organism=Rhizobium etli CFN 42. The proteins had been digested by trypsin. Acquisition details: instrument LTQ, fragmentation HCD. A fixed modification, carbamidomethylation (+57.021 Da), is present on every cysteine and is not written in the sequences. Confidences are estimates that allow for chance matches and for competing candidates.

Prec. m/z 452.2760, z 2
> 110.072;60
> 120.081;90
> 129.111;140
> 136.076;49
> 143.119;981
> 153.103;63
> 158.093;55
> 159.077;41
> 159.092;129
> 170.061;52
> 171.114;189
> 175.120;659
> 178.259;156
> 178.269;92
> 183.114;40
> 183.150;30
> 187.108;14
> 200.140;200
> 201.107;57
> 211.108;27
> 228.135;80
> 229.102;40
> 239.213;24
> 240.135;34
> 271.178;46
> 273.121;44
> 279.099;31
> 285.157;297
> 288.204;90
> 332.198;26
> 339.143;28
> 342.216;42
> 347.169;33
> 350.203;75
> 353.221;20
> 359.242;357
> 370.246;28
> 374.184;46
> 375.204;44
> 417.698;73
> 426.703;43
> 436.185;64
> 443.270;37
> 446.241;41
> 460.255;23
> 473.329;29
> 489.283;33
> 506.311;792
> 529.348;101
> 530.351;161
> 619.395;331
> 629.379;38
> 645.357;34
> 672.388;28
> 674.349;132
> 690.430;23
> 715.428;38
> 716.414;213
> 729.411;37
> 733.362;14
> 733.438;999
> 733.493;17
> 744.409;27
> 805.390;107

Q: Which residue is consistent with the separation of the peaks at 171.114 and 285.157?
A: The gap equals 114.043 and corresponds to asparagine (N), which has a residue mass of 114.043.

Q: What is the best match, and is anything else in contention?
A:
* GINLFAIR (very high)

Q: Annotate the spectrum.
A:
733.438  y6
143.119  a2
506.311  y4
175.120  y1
359.242  y3
619.395  y5
285.157  b3
716.414  y6-NH3
200.140  int. IN-CO
171.114  b2
288.204  y2
120.081  Imm-F
228.135  int. IN
153.103  b2-H2O
158.093  y1-NH3
271.178  y2-NH3
375.204  int. NLF
342.216  y3-NH3
446.241  int. NLFA
443.270  prec-H2O^2
489.283  y4-NH3
332.198  int. LFA

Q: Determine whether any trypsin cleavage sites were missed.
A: There are none.

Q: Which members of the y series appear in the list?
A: y1, y2, y3, y4, y5 and y6.